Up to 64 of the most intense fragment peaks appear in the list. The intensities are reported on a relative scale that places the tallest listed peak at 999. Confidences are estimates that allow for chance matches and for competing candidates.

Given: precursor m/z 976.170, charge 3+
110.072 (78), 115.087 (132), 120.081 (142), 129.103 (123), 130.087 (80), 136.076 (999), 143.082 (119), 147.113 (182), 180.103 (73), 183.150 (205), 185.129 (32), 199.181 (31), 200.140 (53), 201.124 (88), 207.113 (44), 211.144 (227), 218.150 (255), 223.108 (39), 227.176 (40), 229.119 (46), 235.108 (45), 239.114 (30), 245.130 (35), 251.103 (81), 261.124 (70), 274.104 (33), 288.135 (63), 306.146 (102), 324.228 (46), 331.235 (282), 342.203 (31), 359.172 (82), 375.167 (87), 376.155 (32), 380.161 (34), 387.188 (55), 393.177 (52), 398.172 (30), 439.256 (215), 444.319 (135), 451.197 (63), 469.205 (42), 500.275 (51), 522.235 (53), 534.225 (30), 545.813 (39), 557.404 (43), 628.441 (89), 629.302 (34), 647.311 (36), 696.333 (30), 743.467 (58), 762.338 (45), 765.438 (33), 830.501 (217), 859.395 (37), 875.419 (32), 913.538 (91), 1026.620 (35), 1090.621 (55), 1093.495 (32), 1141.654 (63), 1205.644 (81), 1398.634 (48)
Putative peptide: AAYSFYNIHTETPLLDLM(ox)SDALILAK
Assignment confidence: 99%
Modified residues: oxidation on M18
Monoisotopic mass: 2925.4834 Da
Bond coverage: 14 of 25
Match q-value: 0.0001
Taxon: Homo sapiens
Order not fixed by the main ion series: F5-T12, P13-L15, L17-M18
Identified fragments:
110.072 (78) (H immonium), 115.087 (132) (a2+), 120.081 (142) (F immonium), 129.103 (123) (y1-H2O+), 130.087 (80) (y1-NH3+), 136.076 (999) (Y immonium), 143.082 (119) (b2+), 147.113 (182) (y1+), 180.103 (73) (?), 183.150 (205) (internal PL-CO), 185.129 (32) (internal AL), 199.181 (31) (internal LL-CO), 200.140 (53) (y2-H2O+), 201.124 (88) (y2-NH3+), 207.113 (44) (internal AY-CO), 211.144 (227) (internal PL), 218.150 (255) (y2+), 223.108 (39) (internal YS-CO), 227.176 (40) (internal LL), 229.119 (46) (internal LD), 235.108 (45) (internal AY), 239.114 (30) (internal HT), 245.130 (35) (?), 251.103 (81) (internal YS), 261.124 (70) (?), 274.104 (33) (internal SDA), 288.135 (63) (b3-H2O+), 306.146 (102) (b3+), 324.228 (46) (internal PLL), 331.235 (282) (y3+), 342.203 (31) (internal LLD), 359.172 (82) (?), 375.167 (87) (b4-H2O+), 376.155 (32) (internal DLM(ox)), 380.161 (34) (internal YSF-H2O), 387.188 (55) (internal SDAL), 393.177 (52) (b4+), 398.172 (30) (internal YSF), 439.256 (215) (internal PLLD), 444.319 (135) (y4+), 451.197 (63) (?), 469.205 (42) (internal HTET), 500.275 (51) (?), 522.235 (53) (b5-H2O+), 534.225 (30) (?), 545.813 (39) (y10++), 557.404 (43) (y5+), 628.441 (89) (y6+), 629.302 (34) (?), 647.311 (36) (?), 696.333 (30) (?), 743.467 (58) (y7+), 762.338 (45) (?), 765.438 (33) (?), 830.501 (217) (y8+), 859.395 (37) (?), 875.419 (32) (?), 913.538 (91) (y9-CH4SO+), 1026.620 (35) (y10-CH4SO+), 1090.621 (55) (y10+), 1093.495 (32) (?), 1141.654 (63) (y11-CH4SO+), 1205.644 (81) (y11+), 1398.634 (48) (b12+)

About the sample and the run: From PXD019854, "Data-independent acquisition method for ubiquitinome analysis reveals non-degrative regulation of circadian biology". The sample was sourced from Homo sapiens. Recorded for this sample: strain: U2OS; material: cells; treatment: MG132 (proteasome inhibitor); dose: 10 µM; time: 4 h; medium: DMEM with 10% fetal bovine serum; extract: diGly (K-ε-GG) antibody enrichment; fraction: pool P2. Proteolytic enzyme: trypsin. For these measurements the instrument was Q Exactive and fragmentation was done by HCD.